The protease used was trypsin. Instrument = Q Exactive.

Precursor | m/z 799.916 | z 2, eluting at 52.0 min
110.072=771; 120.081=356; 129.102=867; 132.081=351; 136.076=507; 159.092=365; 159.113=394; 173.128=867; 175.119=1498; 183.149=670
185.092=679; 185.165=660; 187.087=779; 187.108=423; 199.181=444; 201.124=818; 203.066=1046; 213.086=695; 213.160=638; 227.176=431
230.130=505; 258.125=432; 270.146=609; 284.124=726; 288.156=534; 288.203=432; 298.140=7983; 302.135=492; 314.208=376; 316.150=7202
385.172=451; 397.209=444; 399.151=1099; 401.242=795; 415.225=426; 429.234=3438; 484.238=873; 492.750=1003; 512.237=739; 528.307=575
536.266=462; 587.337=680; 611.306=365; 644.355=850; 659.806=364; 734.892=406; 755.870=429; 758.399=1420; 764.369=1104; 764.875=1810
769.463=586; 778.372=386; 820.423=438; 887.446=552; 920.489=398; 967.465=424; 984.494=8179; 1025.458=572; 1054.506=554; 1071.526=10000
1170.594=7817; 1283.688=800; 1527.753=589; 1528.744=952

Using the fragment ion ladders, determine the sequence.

With a charge of 2+, the precursor at m/z 799.916 amounts to 1597.817 Da as a neutral molecule.

Take water plus a proton (19.018) as the start and read the y series from the C-terminus:
y1 175.119: +156.101 = R
y2 288.203: +113.084 = L/I
y 587.337: +299.134 = a stretch that the mass alone does not identify
y 644.355: +57.018 = G
y 758.399: +114.044 = N
y 887.446: +129.047 = E
y 984.494: +97.048 = P
y 1071.526: +87.032 = S
y 1170.594: +99.068 = V
y 1283.688: +113.094 = L/I
Gap between the last y ion and the whole peptide (MH+): 315.14 = maybe E + W; order not shown

b ions, from the N-terminus, starting at a proton (1.007):
b2 203.066: +202.059 = maybe A + M, or D + S; order not shown
b3 316.150: +113.084 = L/I
b4 429.234: +113.084 = L/I
b5 528.307: +99.073 = V

What the steps support is <gap 202.059>LLVSPENG<gap 299.134>LR; they leave the rest open. L stands for leucine or isoleucine, which have the same mass.

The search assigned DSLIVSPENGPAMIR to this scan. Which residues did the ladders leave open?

202.059: DS, 202.059 by calculation
299.134: PAM, 299.130 by calculation
Peptide mass: 1597.813 Da (calculated).

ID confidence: 99%
Fragment ions: int VS-CO at 159.113, int SL-CO at 173.128, y1 at 175.119, int SP at 185.092, int IV-CO at 185.165, int VS at 187.108, int LI-CO at 199.181, int SL at 201.124, b2 at 203.066, int IV at 213.160, int LI at 227.176, a3 at 288.156, y2 at 288.203, b3-H2O at 298.140, int SLI at 314.208, b3 at 316.150, a4 at 401.242, b4 at 429.234, y9-NH3^2+ at 484.238, y9^2+ at 492.750, b5 at 528.307, y10^2+ at 536.266, y5 at 587.337, y6 at 644.355, y7 at 758.399, y8 at 887.446, y9-NH3 at 967.465, y9 at 984.494, y10-NH3 at 1054.506, y10 at 1071.526, y11 at 1170.594, y12 at 1283.688